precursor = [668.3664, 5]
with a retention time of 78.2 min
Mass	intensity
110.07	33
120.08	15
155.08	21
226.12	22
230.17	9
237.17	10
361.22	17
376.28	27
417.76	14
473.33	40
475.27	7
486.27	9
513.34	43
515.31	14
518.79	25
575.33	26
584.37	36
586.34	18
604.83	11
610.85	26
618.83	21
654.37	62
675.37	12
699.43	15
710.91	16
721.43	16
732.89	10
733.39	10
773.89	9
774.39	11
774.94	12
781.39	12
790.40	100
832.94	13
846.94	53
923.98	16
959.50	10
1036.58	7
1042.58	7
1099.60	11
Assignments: -
Peptide candidates: no reliable match

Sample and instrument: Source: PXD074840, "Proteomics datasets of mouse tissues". Species: Mus musculus. The sample: strain: C57BL/6N; sex: male and female mixed in TMT set. The sample was digested using trypsin. Acquisition: HCD on Orbitrap Exploris 240.